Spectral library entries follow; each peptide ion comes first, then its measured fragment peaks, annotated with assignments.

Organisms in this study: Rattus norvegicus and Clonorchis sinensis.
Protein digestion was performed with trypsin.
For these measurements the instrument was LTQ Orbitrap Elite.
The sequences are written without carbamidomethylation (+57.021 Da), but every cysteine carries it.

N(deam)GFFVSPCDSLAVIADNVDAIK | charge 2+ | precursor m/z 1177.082
110.072 10
120.082 100 imm. F
129.103 8 y1-H2O
130.087 6 y1-NH3
133.044 6 imm. C(cam)
136.077 5
147.114 10 y1
157.098 4
159.093 5
173.056 6 b2
175.120 7
185.093 5
185.129 4
187.109 5
201.125 4
219.150 9
227.104 6
230.079 4
230.097 7
247.146 5
258.091 8
260.198 4 y2
267.152 9
272.163 5 internal-SLA
274.122 7
275.082 7
275.105 10
276.066 5
284.199 7 internal-LAV
292.131 15 a3
295.147 8
301.118 5 internal-ADN
320.126 35 b3
321.200 4
329.149 4 internal-DNV
331.237 5 y3
345.126 4 internal-SPC
363.100 5 internal-CDS
373.121 26 internal-PCD
374.173 5
387.191 4 internal-DSLA
389.149 5
400.187 9 internal-ADNV
439.201 17 a4
442.143 9
446.265 7 y4
460.153 14 internal-SPCD
467.195 7 b4
515.210 6
538.269 4
545.241 5
545.332 4 y5
547.187 4
555.228 4
573.239 4 internal-PCDSL
616.277 5
626.262 5
644.277 12 internal-PCDSLA
713.298 4
731.305 4
743.348 6
774.403 4 y7
845.444 6 y8
958.534 7 y9
Probability: 98%

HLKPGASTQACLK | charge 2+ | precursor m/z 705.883
101.071 6 imm. Q
110.071 100 imm. H
112.087 4
115.086 4
117.102 9
120.081 4
129.102 58 y1-H2O
130.086 9 y1-NH3
133.043 6 imm. C(cam)
136.076 8
138.066 8
141.102 4
143.118 7
147.113 19 y1
155.081 5 internal-PG
155.118 4
157.108 5
158.092 4
166.061 6
167.093 5
169.097 4
175.119 22
178.134 15
195.089 9
198.123 4
211.107 4
217.134 9
223.155 69 a2
226.119 12 internal-PGA
227.102 4
228.133 4
232.074 4 internal-AC
239.113 4
242.185 5 y2-H2O
246.127 9
251.150 44 b2
252.108 4
266.160 4
294.181 9
295.144 6
299.135 4
313.150 5 internal-PGAS
361.234 5 b3-H2O
370.172 5
391.236 5
396.185 4
420.229 8 y3
444.260 9
444.488 15
444.551 7
444.593 9
446.224 4
491.263 6 y4
498.225 4
542.258 4 internal-PGASTQ
613.289 4
619.318 5 y5
683.340 5
811.445 4
935.448 5 y9
991.579 8
992.565 6
1032.513 13 y10
1281.682 5
Probability: 99%

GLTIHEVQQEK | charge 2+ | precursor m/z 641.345
101.071 17 imm. Q
102.055 10 imm. E
110.071 100 imm. H
112.087 6
117.102 16
120.081 10
129.102 43 y1-H2O
130.086 24 y1-NH3
133.043 14
136.076 51
143.118 51 a2
147.113 30 y1
157.133 6
158.091 6
166.061 6
169.097 7
169.133 12
171.113 27 b2
175.119 24
186.087 5
187.144 11
197.128 13
201.123 9
204.080 7
204.134 14
212.102 5
215.139 6
223.155 9
226.119 5
228.134 10
229.118 6
232.076 6
232.111 7
239.114 13
240.098 8
240.134 6
244.165 7 a3
249.160 23
251.150 14
254.150 19 b3-H2O
258.145 13 y2-H2O
260.107 8
267.109 24
272.160 19 b3
274.187 6
277.155 11
314.182 9
315.165 13
332.193 6
348.167 9 internal-HEV-H2O
352.198 6 internal-TIH
366.178 11 internal-HEV
380.194 7 internal-IHE
386.204 5 y3-H2O
387.187 8 y3-NH3
431.261 6
444.468 22
444.575 9
449.223 6 y7++
481.238 6 internal-TIHE
494.236 8 internal-HEVQ
631.343 7 y5
651.350 8 b6
762.376 11
Probability: 99%